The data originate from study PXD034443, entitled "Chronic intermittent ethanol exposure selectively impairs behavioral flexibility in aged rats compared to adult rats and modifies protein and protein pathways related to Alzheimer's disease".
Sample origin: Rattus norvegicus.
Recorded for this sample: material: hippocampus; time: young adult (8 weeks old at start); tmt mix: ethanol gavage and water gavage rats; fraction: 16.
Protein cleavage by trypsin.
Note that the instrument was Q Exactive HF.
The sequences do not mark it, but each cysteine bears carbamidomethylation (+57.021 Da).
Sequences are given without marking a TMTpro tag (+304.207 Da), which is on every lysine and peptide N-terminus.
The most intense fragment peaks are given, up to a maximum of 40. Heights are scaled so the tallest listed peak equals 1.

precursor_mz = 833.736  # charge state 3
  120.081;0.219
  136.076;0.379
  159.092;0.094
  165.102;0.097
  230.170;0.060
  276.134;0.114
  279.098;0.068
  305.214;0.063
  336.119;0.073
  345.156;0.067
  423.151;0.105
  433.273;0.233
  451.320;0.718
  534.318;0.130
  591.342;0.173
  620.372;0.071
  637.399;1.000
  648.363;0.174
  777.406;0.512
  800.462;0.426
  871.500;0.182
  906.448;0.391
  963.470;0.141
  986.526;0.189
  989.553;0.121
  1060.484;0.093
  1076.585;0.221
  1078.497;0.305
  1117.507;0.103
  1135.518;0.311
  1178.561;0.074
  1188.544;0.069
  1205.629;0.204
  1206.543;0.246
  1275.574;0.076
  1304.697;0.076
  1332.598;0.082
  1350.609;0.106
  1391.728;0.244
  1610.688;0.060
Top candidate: QTGGEEGDGASGYDAYWK
Reliability: high, 99%
Alternatives: none close
PTMs: only the fixed ones | Formula: C97[13C]14H161N23[15N]4O38 | Theoretical neutral mass: 2498.1847 Da | Backbone bonds with an ion: 15 of 17 | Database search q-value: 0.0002 | Organism: Rattus norvegicus | Precursor neutral mass: 2498.186 Da
Fragment ions: 136.08 [Y immonium], 159.09 [W immonium], 279.10 [internal YD], 305.21 [cleaved tag], 336.12 [internal GYD], 423.15 [internal SGYD], 433.27 [b1], 451.32 [y1], 534.32 [b2], 591.34 [b3], 620.37 [y2-NH3], 637.40 [y2], 648.36 [b4], 777.41 [b5], 800.46 [y3], 871.50 [y4], 906.45 [b6], 963.47 [b7], 986.53 [y5], 1060.48 [b8-H2O], 1078.50 [b8], 1117.51 [b9-H2O], 1135.52 [b9], 1188.54 [b10-H2O], 1275.57 [b11-H2O], 1332.60 [b12-H2O], 1350.61 [b12], 1610.69 [b14-H2O]